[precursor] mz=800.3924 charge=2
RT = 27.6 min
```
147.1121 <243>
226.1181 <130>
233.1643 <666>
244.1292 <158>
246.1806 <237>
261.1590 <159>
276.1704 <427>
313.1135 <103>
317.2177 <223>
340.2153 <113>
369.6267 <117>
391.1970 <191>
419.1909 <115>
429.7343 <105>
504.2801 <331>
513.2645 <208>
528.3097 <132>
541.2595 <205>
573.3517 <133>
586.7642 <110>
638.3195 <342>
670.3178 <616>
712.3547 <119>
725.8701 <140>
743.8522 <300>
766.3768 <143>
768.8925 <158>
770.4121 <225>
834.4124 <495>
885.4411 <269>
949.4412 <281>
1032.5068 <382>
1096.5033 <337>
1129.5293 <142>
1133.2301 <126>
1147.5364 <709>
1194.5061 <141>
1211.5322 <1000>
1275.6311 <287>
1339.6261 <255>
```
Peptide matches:
1) IFKDFDNQM[+15.9949]QAVK, 99%
Monoisotopic mass: 1598.7763 Da | Explained intensity: 81% | Cleavages seen: 9 of 12 | Species: Flavobacterium johnsoniae | Observed mass: 1598.770 Da
Peak identities: y1 = 147.1121, a2 = 233.1643, internal KD = 244.1292, y2 = 246.1806, b2 = 261.1590, internal FK = 276.1704, y3 = 317.2177, internal FKD = 391.1970, b4 = 504.2801, y5-CH4SO = 528.3097, y11-CH4SO++ = 638.3195, y11++ = 670.3178, y12++ = 743.8522, b6 = 766.3768, y7-CH4SO = 770.4121, y7 = 834.4124, y8-CH4SO = 885.4411, y8 = 949.4412, y9-CH4SO = 1032.5068, y9 = 1096.5033, y10-CH4SO = 1147.5364, y10-NH3 = 1194.5061, y10 = 1211.5322, y11-CH4SO = 1275.6311, y11 = 1339.6261

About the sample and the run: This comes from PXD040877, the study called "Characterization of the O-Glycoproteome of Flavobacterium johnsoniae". Sample organism: Flavobacterium johnsoniae UW101. Recorded for this sample: strain: UW101; extract: SDS-PAGE gel bands, trypsin digest. The enzyme used for digestion was trypsin. Instrument: Orbitrap Fusion Lumos.